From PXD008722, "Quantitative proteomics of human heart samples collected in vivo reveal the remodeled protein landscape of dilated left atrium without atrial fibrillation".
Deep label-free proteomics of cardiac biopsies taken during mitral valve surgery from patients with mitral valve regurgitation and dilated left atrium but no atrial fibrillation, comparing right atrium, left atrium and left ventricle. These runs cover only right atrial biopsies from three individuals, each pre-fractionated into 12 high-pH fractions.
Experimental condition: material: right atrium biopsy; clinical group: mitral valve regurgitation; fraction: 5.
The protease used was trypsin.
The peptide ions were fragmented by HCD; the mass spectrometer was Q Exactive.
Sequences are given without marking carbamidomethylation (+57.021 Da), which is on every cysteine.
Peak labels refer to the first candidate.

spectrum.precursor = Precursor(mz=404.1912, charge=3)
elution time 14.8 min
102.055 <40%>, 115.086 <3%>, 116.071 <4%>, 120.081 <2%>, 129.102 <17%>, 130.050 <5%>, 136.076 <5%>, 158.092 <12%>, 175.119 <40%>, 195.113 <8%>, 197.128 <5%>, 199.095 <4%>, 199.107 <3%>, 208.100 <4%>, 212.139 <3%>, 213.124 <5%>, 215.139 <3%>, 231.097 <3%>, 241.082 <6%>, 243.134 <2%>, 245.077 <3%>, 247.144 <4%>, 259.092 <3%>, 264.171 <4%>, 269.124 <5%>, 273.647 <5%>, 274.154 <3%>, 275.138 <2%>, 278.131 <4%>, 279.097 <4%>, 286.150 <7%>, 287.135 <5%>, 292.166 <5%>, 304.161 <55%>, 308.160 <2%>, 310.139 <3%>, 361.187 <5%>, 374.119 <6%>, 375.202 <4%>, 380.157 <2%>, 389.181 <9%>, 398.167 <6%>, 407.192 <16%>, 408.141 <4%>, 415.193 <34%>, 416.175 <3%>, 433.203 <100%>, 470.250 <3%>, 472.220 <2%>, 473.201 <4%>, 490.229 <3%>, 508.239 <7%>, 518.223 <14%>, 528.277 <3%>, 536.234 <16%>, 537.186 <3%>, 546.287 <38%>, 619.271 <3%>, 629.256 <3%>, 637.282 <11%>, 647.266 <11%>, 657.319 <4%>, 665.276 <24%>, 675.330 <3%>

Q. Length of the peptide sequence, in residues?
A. 9 residues in total.

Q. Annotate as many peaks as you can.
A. 102.055: imm. E, 136.076: imm. Y, 158.092: y1-NH3+, 175.119: y1+, 208.100: y3-H2O++, 215.139: internal EL-CO, 231.097: internal EE-CO, 241.082: internal EE-H2O, 243.134: internal EL, 245.077: internal DE, 259.092: internal EE, 264.171: a2+, 273.647: y4++, 274.154: b2-H2O+, 275.138: b2-NH3+, 279.097: internal YD, 286.150: y2-H2O+, 287.135: y2-NH3+, 292.166: b2+, 304.161: y2+, 374.119: internal DEE, 389.181: b3-H2O+, 407.192: b3+, 408.141: internal YDE, 415.193: y3-H2O+, 416.175: y3-NH3+, 433.203: y3+, 508.239: a4+, 518.223: b4-H2O+, 528.277: y4-H2O+, 536.234: b4+, 537.186: internal YDEE, 546.287: y4+, 637.282: a5+, 647.266: b5-H2O+, 657.319: y5-H2O+, 665.276: b5+, 675.330: y5+

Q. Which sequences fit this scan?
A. {"KYDEELEER": "firm"}

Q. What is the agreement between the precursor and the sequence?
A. The calculated value is m/z 404.1911, and the resulting error is +0.3 ppm.

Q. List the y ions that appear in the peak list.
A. y1, y2, y3, y4 and y5.

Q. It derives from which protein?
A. Transgelin (TAGLN, Q01995), residues 21 to 29.

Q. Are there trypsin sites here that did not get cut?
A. 1 in total, after K1.